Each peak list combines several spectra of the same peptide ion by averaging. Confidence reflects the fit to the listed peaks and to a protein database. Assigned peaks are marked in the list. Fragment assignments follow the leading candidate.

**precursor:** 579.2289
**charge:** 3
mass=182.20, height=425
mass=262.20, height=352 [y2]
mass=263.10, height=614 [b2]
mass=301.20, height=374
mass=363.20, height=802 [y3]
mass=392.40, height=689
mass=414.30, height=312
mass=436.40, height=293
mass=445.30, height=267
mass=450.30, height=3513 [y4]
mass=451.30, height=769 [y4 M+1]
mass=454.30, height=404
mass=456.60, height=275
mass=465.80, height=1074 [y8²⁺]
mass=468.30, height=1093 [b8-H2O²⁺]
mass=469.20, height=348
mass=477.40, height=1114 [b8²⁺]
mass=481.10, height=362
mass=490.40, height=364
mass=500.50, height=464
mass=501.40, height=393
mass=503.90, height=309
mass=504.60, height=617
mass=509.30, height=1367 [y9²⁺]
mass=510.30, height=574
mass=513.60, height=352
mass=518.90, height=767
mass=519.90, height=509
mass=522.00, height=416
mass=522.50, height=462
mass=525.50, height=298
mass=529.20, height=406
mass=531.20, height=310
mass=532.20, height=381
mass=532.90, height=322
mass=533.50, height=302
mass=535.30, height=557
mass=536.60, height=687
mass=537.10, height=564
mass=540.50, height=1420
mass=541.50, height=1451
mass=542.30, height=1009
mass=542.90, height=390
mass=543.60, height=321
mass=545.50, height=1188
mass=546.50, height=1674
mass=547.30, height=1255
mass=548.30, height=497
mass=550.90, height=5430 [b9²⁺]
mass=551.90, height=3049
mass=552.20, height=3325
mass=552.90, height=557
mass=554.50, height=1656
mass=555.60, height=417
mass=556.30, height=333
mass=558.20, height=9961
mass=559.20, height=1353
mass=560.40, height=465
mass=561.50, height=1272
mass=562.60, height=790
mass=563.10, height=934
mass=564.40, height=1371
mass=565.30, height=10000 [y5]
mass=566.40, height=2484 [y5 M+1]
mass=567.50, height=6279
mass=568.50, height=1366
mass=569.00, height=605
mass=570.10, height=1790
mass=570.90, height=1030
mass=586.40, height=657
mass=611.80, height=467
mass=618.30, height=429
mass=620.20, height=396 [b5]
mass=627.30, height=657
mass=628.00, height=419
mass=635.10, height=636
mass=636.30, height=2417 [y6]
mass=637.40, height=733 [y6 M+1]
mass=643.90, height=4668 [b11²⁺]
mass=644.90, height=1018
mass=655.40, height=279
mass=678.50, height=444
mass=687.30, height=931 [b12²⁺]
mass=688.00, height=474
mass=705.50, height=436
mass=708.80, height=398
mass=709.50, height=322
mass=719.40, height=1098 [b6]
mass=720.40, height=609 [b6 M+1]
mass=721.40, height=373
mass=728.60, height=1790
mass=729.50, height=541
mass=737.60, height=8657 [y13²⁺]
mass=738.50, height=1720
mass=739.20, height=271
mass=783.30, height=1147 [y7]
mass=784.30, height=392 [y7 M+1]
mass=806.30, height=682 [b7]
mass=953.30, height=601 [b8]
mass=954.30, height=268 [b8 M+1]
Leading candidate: DM[Oxidation]GYHVSM[Oxidation]M[Oxidation]ADSTSR - 99%
Mods: oxidation on M2, oxidation on M8 and oxidation on M9
Formula: C67H106N20O28S3
Order not shown by the fragments: D1-M2, G3-H5, S14-R15

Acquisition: Source organism: Rattus norvegicus. For these spectra the fragmentation method was CID. MS2 resolution: low (0.5 m/z tolerance).